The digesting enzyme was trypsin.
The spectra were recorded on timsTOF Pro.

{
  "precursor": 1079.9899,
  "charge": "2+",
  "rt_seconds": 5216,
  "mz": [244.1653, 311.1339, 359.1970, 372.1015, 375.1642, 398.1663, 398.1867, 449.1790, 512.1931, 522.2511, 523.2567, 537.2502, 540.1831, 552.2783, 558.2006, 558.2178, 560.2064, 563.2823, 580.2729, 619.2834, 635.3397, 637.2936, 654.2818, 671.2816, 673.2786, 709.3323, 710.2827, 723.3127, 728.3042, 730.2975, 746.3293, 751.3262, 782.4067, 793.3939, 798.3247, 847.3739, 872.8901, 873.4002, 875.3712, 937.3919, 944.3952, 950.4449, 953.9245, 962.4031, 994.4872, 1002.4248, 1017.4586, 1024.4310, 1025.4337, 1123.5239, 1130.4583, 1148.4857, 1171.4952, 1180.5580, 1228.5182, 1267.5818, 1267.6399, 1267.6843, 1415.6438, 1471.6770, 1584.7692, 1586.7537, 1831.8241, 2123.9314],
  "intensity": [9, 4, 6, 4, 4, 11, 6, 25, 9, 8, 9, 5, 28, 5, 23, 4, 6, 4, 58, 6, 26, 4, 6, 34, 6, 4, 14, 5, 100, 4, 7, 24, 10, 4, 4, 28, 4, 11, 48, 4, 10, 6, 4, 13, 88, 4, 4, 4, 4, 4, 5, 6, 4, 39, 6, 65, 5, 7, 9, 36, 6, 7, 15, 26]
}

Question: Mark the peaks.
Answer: {"y2 +PK": 244.1653, "y3 +D": 359.1970, "y4 +Y": 522.2511, "y5 +L": 635.3397, "y6 +F": 782.4067, "y8 +PD": 994.4872, "y9 +E": 1123.5239, "y10 +G": 1180.5580, "y11 +S": 1267.5818, "y13 +GF": 1471.6770, "y14 +L": 1584.7692, "y15++ +C[Carbamidomethyl]": 872.8901, "y16 +S": 1831.8241, "b3-NH3": 311.1339, "b4-NH3": 398.1663, "b5-NH3": 558.2006, "b6-NH3": 671.2816, "b7-NH3": 728.3042, "b8-NH3": 875.3712, "b9-NH3": 962.4031, "b11-NH3": 1148.4857, "PDFLYD internal": 751.3262}

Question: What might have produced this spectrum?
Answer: QQASC[Carbamidomethyl]LGFSGEPDFLYDPK
Estimated probability: 99%
Next best: none

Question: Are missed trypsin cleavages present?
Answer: There are none.